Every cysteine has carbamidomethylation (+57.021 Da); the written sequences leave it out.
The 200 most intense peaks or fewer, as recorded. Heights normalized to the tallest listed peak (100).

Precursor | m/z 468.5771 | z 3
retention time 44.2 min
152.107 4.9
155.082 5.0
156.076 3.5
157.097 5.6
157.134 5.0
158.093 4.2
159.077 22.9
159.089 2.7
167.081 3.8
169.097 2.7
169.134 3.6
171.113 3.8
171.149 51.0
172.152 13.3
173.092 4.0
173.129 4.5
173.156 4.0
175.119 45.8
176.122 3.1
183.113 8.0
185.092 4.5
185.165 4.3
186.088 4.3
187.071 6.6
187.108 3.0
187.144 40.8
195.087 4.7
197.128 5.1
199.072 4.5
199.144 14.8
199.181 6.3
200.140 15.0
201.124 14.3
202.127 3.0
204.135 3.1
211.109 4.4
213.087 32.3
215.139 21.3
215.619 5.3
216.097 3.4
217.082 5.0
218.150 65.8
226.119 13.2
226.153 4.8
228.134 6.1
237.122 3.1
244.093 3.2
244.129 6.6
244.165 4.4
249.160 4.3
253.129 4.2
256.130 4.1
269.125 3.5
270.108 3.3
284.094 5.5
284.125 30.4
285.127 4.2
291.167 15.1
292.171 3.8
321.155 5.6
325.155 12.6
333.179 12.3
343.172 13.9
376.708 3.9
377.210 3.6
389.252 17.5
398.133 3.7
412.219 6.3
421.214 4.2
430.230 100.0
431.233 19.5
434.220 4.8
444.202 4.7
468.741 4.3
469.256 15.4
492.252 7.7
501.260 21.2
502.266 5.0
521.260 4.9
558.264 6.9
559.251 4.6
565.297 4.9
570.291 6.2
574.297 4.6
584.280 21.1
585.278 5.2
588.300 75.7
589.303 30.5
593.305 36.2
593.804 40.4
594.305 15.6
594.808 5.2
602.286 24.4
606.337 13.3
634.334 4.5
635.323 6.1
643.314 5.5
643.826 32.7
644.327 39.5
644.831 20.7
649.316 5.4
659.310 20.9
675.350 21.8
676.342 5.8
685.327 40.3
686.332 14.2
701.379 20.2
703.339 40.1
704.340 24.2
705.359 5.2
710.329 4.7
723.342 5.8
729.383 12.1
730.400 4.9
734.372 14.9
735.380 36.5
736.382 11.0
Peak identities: 218.15 is y2 +AK, 333.18 is y3 +D, 430.23 is y4 +P, 215.62 is y4 2+, 501.26 is y5 +A, 588.30 is y6 +S, 701.38 is y7 +L, 187.07 is b2 +DA, 343.17 is b3 +R, 602.29 is b6 +GTT, 703.34 is b7 +T, 200.14 is y2-H2O, 201.12 is y2-NH3, 412.22 is y4-H2O, 570.29 is y6-H2O, 584.28 is b6-H2O, 685.33 is b7-H2O, 159.08 is a2, 574.30 is a6, 256.13 is int SAP, 284.13 is int APD, 202.13 is y2-NH3 M+1, 285.13 is int APD M+1, 431.23 is y4 M+1, 502.27 is y5 M+1, 585.28 is b6-H2O M+1, 589.30 is y6 M+1, 686.33 is b7-H2O M+1, 704.34 is b7 M+1
Ranking:
#1 DARGTTTLSAPDAK [confident, 99%]
PTMs: none | Monoisotopic mass: 1402.7052 Da | Matched intensity: 42% | Cleavages seen: 9 of 13 | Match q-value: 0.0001 | Neutral mass: 1402.709 Da

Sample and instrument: The study covers Alteromonas macleodii and Ruegeria pomeroyi DSS-3. Recorded for this sample: strain: DSS-3; material: cells; medium: acetate. Protease: trypsin. Measurements were performed with Orbitrap Fusion as the instrument.